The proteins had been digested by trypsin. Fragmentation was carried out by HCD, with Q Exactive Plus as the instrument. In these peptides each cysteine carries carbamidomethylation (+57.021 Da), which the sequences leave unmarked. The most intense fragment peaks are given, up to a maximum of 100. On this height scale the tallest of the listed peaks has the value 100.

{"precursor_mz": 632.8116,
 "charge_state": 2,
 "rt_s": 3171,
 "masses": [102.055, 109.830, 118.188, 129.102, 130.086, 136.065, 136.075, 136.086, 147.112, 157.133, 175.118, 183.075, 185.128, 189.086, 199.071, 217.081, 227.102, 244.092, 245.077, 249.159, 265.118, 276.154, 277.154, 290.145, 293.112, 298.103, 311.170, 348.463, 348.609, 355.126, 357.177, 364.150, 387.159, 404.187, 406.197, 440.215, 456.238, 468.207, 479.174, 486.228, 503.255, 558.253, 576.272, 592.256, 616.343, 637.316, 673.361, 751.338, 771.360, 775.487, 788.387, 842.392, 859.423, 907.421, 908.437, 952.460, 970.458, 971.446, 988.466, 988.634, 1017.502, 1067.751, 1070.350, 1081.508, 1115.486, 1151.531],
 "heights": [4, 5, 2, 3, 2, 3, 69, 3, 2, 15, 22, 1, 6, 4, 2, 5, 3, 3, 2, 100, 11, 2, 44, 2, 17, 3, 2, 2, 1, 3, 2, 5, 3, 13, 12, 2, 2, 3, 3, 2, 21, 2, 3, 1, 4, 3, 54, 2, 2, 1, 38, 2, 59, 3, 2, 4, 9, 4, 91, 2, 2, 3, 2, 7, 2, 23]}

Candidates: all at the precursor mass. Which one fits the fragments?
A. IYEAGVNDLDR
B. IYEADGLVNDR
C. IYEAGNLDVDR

Option B, IYEADGLVNDR. Matches among the b and y ions: 9 for A, 14 for B and 9 for C.

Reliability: near certain, 99%
Fragment ions: 175.12 y1 | 290.15 y2 | 404.19 y3 | 503.26 y4 | 616.34 y5 | 673.36 y6 | 788.39 y7 | 859.42 y8 | 988.47 y9 | 1151.53 y10 | 576.27 y10++ | 277.15 b2 | 406.20 b3 | 592.26 b5 | 387.16 y3-NH3 | 486.23 y4-NH3 | 771.36 y7-NH3 | 842.39 y8-NH3 | 970.46 y9-H2O | 971.45 y9-NH3 | 249.16 a2 | 244.09 internal ADG | 265.12 internal YE-CO | 293.11 internal YE | 357.18 internal ADGL | 364.15 internal YEA | 479.17 internal YEAD | 102.06 Imm-E | 136.08 Imm-Y